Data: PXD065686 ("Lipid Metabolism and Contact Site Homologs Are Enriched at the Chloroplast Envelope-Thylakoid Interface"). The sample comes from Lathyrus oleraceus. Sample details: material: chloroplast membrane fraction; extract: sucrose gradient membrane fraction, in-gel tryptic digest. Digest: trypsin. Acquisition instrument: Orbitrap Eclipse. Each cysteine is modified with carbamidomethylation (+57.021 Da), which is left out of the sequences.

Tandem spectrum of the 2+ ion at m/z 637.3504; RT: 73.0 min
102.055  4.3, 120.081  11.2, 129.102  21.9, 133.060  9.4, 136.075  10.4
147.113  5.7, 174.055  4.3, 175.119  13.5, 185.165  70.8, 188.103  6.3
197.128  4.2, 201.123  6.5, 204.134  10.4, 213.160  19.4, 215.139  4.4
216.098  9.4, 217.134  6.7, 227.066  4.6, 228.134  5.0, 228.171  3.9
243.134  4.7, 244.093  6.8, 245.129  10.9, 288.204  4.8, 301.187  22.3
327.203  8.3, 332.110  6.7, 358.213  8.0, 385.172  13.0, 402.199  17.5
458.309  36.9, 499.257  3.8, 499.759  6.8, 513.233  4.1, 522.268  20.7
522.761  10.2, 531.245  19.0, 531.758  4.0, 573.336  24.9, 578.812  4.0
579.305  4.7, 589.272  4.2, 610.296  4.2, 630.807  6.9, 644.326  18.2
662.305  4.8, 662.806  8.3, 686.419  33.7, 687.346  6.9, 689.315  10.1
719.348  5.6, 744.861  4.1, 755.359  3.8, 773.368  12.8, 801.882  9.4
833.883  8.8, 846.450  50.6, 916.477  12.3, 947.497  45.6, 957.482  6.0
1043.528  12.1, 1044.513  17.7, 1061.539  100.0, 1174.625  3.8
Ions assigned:
175.119  y1+ +R
288.204  y2+ +I
458.309  y4+ +GL
573.336  y5+ +D
686.419  y6+ +L
846.450  y7+ +C
947.497  y8+ +T
1061.539  y9+ +N
1174.625  y10+ +I
213.160  b2+ +VI
327.203  b3+ +N
1043.528  y9-H2O+
1044.513  y9-NH3+
522.268  y9-H2O++
522.761  y9-NH3++
578.812  y10-H2O++
579.305  y10-NH3++
185.165  a2+
188.103  internal NT-CO
216.098  internal NT
228.134  internal IN
Best match: VINTCLDGLIR (0.99)
Modifications: only the fixed ones; Molecular formula: C54H96N16O17S; Calculated monoisotopic mass: 1272.6860 Da